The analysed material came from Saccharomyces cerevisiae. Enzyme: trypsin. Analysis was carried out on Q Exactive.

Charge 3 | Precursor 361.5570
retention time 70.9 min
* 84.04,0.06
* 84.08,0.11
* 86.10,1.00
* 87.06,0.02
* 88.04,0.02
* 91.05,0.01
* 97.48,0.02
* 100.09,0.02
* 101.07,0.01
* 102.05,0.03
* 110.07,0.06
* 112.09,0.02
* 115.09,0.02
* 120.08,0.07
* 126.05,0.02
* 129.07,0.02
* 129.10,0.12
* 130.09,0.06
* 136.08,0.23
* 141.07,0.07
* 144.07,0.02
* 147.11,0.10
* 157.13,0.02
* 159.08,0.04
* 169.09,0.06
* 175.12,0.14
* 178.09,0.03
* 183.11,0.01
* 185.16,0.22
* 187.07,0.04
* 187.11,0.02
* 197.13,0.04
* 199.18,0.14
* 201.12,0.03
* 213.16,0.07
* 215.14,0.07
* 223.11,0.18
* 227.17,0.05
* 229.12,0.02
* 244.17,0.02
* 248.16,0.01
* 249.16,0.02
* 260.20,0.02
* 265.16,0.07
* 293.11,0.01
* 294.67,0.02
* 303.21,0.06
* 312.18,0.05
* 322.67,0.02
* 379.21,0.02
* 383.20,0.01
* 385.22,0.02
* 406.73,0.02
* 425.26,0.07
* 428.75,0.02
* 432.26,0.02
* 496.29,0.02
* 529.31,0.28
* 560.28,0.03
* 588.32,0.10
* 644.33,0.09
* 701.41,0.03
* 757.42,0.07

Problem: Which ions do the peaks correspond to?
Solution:
  84.04 imm(E-H2O)
  84.08 imm(K-NH3)
  86.10 imm(L/I)
  88.04 imm(D)
  102.05 imm(E)
  112.09 imm(R-NH3)
  175.12 y1
  185.16 internal LV-CO
  199.18 a2
  201.12 internal ID-CO
  213.16 internal LV
  227.17 b2
  229.12 internal ID
  265.16 y4^2+
  303.21 y2
  322.67 y5^2+
  379.21 y6^2+
  428.75 y7^2+
  432.26 y3
  529.31 y4
  644.33 y5
  757.42 y6

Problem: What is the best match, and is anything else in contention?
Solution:
- ILVIDPEKR (confidence 0.99)

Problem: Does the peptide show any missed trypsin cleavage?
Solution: The missed-cleavage count is 1, with no cut after K8.

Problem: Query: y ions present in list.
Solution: y1, y2, y3, y4, y5, y6 and y7.